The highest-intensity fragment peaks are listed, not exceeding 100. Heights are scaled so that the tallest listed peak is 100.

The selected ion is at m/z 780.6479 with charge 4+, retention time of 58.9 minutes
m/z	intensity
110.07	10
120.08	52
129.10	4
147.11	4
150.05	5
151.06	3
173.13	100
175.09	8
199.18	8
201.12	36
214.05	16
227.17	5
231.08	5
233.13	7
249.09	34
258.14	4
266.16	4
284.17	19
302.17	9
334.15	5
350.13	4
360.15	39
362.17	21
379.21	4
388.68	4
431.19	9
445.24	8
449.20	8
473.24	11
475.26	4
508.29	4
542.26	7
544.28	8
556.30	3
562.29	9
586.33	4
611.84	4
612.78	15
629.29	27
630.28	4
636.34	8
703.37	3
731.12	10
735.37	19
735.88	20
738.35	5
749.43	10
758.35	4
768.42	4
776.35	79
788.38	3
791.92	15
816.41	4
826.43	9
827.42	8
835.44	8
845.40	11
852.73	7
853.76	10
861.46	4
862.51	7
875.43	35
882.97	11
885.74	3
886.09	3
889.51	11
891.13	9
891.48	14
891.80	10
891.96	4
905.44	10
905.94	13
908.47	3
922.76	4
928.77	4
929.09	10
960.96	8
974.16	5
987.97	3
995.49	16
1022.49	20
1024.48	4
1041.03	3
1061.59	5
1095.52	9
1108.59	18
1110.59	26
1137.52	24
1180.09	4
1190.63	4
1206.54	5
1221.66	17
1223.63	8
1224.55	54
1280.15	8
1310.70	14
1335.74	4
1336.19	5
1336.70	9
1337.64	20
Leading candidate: TVTM[+15.9949]ILSAVHIQPFDIISDFVFSEEHK
P(correct): 0.99
Modifications: oxidation on M4
Calculated mass: 3118.5685 Da
Explained intensity: 67%
Bonds covered: 16 of 26
Taxon: Homo sapiens
Stretches of unproven order: T1-V2, L6-Q12, P13-D15
Peak identities: imm. H 110.07, imm. F 120.08, y1-H2O 129.10, y1 147.11, a2 173.13, int(IL-CO) 199.18, b2 201.12, int(IL) 227.17, int(TM[+15.9949]-H2O) 231.08, int(TM[+15.9949]) 249.09, int(SAV) 258.14, y2-H2O 266.16, y2 284.17, b3 302.17, int(SDF) 350.13, int(PFD) 360.15, int(TM[+15.9949]I) 362.17, int(HIQ) 379.21, y6 2+ 388.68, b4-H2O 431.19, b4 449.20, int(PFDI) 473.24, int(TM[+15.9949]IL) 475.26, y4 542.26, b5-H2O 544.28, b5 562.29, int(PFDII) 586.33, y10 2+ 612.78, y5 629.29, y6-H2O 758.35, y6 776.35, b15-H2O 2+ 826.43, b15 2+ 835.44, y7 875.43, b16-H2O 2+ 882.97, y23 3+ 891.13, b16 2+ 891.96, y15 2+ 905.44, y15 2+ 13C 905.94, y16-NH3 2+ 960.96, y8 1022.49, b19-NH3 2+ 1041.03, y9 1137.52, y10-H2O 1206.54, y10 1224.55, b12 1310.70, y23 2+ 1336.19, y23 2+ 13C 1336.70, y11 1337.64

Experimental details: Biological source: Homo sapiens. The peptides come from proteins digested with trypsin. The data were collected using HCD fragmentation.